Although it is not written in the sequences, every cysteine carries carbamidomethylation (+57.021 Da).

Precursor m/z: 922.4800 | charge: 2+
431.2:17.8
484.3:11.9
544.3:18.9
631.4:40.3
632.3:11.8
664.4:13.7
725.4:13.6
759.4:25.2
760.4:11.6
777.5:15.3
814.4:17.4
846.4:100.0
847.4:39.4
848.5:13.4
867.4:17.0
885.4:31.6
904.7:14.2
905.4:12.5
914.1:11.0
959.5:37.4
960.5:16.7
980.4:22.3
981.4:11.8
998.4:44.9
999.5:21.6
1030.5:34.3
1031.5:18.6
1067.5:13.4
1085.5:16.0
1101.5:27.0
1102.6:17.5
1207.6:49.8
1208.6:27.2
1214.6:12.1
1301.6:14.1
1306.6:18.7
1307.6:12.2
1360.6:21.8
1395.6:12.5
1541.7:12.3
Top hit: DLDQASLAAISQSLQQR
Confidence in the match: 0.99
Alternative assignments: none
Mods: none
Explained intensity: 73%
Bond coverage: 11 of 16
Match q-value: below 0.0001
Precursor neutral mass: 1842.945 Da
Assigned peaks:
431.2:17.8 "y3"
484.3:11.9 "unknown"
544.3:18.9 "y4"
631.4:40.3 "y5"
632.3:11.8 "y5 isotope"
664.4:13.7 "unknown"
725.4:13.6 "b7-H2O"
759.4:25.2 "y6"
760.4:11.6 "y6 isotope"
777.5:15.3 "unknown"
814.4:17.4 "b8"
846.4:100.0 "y7"
847.4:39.4 "y7 isotope"
848.5:13.4 "unknown"
867.4:17.0 "b9-H2O"
885.4:31.6 "b9"
904.7:14.2 "unknown"
905.4:12.5 "unknown"
914.1:11.0 "unknown"
959.5:37.4 "y8"
960.5:16.7 "y8 isotope"
980.4:22.3 "b10-H2O"
981.4:11.8 "unknown"
998.4:44.9 "b10"
999.5:21.6 "b10 isotope"
1030.5:34.3 "y9"
1031.5:18.6 "y9 isotope"
1067.5:13.4 "b11-H2O"
1085.5:16.0 "b11"
1101.5:27.0 "y10"
1102.6:17.5 "y10 isotope"
1207.6:49.8 "unknown"
1208.6:27.2 "unknown"
1214.6:12.1 "y11"
1301.6:14.1 "y12"
1306.6:18.7 "unknown"
1307.6:12.2 "unknown"
1360.6:21.8 "unknown"
1395.6:12.5 "unknown"
1541.7:12.3 "b15"

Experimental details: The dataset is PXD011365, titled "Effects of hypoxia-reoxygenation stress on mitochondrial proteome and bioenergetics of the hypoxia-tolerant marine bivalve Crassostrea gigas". The sample originates from Magallana gigas. Experimental condition: material: gill mitochondria; extract: phosphoprotein-enriched mitochondrial proteins. The sample was digested using trypsin. Fragment m/z values are accurate only to about 0.5.